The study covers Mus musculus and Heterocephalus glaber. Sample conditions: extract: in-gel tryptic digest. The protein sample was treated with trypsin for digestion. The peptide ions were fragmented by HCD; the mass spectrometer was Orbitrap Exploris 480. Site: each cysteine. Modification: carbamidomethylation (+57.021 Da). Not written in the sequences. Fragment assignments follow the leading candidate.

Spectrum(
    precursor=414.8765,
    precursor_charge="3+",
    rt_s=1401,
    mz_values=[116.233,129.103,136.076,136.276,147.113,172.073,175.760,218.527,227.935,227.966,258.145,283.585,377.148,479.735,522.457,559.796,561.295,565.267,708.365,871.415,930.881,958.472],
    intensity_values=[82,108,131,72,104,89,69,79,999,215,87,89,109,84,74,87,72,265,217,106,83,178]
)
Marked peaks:
* 147.113 = y1
* 561.295 = y4
* 708.365 = y5
* 871.415 = y6
* 958.472 = y7
* 479.735 = y7++
* 565.267 = y9++
* 129.103 = y1-H2O
* 258.145 = y2-H2O
* 136.076 = imm. Y
Interpretation: IGNSYFREEK
Match probability: 99%
Molecular formula: C55H83N15O18
Calculated mass: 1241.6041 Da
Error: +2.9 ppm
Matched intensity: 40%